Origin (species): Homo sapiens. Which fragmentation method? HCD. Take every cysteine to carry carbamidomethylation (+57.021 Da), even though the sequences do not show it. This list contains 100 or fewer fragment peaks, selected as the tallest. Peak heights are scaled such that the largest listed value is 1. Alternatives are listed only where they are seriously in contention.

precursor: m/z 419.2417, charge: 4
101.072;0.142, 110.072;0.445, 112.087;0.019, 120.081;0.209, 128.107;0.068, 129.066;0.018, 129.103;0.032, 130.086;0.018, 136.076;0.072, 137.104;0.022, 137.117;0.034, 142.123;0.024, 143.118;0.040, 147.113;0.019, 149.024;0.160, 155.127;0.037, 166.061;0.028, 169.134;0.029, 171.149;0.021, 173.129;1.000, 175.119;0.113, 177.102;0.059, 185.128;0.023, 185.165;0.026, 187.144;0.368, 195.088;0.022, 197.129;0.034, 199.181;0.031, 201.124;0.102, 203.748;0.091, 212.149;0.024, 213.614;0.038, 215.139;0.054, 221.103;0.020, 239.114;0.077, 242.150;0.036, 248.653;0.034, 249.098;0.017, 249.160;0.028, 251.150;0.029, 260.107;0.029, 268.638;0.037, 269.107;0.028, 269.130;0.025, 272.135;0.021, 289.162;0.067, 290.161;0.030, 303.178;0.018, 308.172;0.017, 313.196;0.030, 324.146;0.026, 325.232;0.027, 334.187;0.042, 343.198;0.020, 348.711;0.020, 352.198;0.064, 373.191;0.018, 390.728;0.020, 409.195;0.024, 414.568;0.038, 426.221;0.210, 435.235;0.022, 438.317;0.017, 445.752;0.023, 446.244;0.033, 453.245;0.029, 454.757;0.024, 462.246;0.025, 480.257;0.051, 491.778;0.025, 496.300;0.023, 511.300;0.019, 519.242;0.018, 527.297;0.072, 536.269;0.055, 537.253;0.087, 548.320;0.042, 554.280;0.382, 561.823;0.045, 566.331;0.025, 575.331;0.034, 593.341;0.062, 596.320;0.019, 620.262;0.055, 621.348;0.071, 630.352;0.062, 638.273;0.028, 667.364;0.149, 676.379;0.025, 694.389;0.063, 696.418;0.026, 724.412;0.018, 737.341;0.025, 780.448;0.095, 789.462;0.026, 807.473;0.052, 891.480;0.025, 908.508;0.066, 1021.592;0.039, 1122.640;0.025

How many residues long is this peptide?
The peptide is 14 residues long.

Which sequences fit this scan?
SLTIHTIQLIQHNR
Reliability: 0.99

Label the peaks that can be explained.
- 101.072: imm. Q
- 110.072: imm. H
- 112.087: imm. R-NH3
- 173.129: a2
- 175.119: y1
- 187.144: internal LT-CO
- 197.129: internal LT-H2O
- 201.124: b2
- 213.614: y3++
- 215.139: internal LT
- 221.103: internal HT-H2O
- 239.114: internal HT
- 242.150: internal IQ
- 251.150: internal IH
- 269.130: y4-NH3++
- 272.135: y2-NH3
- 289.162: y2
- 334.187: y5++
- 343.198: internal TIQ
- 352.198: internal TIH
- 390.728: y6++
- 409.195: y3-NH3
- 426.221: y3
- 446.244: y7-NH3++
- 453.245: internal TIHT
- 454.757: y7++
- 480.257: internal HTIQ
- 511.300: y8++
- 536.269: y4-H2O
- 537.253: y4-NH3
- 554.280: y4
- 561.823: y9++
- 621.348: y10-H2O++
- 630.352: y10++
- 667.364: y5
- 780.448: y6
- 891.480: y7-NH3
- 908.508: y7
- 1021.592: y8
- 1122.640: y9

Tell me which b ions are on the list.
b2.

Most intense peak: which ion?
Identity of m/z 173.129: a2 - the first 2 residues (SL), charge 1+, minus CO.